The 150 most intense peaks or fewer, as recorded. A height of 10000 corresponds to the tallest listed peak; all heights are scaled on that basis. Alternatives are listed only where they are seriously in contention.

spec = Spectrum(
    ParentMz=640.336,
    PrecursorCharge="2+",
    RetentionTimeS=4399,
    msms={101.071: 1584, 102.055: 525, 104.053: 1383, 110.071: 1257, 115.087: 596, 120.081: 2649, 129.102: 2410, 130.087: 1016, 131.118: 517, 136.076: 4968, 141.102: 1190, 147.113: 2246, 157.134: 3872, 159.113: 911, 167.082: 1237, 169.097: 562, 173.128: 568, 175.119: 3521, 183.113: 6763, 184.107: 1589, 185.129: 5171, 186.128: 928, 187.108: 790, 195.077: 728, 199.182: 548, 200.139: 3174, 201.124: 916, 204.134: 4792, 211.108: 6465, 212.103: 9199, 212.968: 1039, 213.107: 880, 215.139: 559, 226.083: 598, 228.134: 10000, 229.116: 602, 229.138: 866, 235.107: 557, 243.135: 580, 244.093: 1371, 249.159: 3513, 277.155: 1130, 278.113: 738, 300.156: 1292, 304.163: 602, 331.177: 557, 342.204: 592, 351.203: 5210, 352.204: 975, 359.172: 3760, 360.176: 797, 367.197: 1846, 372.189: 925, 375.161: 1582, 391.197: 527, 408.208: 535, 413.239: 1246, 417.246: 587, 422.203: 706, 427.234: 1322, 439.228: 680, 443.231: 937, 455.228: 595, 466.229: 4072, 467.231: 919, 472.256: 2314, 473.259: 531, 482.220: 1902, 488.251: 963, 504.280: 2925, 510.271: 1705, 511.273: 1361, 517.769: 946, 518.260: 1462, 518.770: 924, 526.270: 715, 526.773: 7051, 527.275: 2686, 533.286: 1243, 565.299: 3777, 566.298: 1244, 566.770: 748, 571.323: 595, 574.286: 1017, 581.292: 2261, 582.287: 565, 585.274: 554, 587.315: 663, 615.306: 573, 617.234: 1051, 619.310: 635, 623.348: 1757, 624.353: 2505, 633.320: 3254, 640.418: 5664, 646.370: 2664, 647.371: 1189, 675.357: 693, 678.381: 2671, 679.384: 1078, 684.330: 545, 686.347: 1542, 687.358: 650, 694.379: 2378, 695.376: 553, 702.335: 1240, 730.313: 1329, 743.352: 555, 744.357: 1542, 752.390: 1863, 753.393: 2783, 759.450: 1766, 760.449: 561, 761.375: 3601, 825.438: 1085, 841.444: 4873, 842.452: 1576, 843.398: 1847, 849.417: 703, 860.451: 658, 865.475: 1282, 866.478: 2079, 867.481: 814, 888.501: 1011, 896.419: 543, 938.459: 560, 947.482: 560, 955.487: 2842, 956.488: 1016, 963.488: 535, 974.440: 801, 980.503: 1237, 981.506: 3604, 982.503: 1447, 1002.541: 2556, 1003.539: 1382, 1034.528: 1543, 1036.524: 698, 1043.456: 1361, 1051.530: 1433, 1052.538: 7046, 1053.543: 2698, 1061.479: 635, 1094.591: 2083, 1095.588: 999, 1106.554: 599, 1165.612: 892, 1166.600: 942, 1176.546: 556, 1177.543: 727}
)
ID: not identified

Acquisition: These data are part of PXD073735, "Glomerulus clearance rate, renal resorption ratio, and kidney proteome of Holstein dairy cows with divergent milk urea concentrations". Sample source (organism): Bos taurus. Conditions of this sample: strain: German Holstein; material: kidney cortex and medulla; medium: total mixed ration, 15% crude protein. Cleavage enzyme: trypsin. Instrument of acquisition: Q Exactive HF.